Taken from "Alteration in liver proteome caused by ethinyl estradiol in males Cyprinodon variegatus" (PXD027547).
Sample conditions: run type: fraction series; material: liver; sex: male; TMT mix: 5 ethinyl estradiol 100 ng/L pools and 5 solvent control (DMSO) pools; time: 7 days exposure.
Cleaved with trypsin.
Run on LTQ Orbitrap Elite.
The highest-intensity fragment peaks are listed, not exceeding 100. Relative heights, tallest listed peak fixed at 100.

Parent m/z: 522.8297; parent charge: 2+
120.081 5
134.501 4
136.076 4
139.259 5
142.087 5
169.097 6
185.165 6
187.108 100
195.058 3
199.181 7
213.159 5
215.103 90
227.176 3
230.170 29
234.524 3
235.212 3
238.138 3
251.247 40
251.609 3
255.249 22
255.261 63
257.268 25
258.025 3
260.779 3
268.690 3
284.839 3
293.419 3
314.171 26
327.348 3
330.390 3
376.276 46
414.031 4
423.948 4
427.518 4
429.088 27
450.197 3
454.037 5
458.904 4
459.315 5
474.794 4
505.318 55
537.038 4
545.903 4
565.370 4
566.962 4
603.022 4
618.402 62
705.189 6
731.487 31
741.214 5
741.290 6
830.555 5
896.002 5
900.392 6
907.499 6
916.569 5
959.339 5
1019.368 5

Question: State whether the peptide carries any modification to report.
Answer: Yes, list acetylation on the N-terminus and a TMT 6/10/11-plex tag on K7.

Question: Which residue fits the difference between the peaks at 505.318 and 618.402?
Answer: gap=113.084; residue=leucine or isoleucine (L/I); residue mass=113.084

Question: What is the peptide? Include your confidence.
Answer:
1. (ac)-ALSLLEK(tmt): high, 90%

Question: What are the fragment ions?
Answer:
376.28,y1
505.32,y2
618.40,y3
731.49,y4
314.17,b3
230.17,whole tag

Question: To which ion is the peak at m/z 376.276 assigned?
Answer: m/z 376.276 corresponds to y1, i.e. the last residue (K), charge 1+.

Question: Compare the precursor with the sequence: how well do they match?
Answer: m/z calculated: 522.8288. Resulting error: +1.8 ppm.

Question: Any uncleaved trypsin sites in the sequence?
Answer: No site was missed.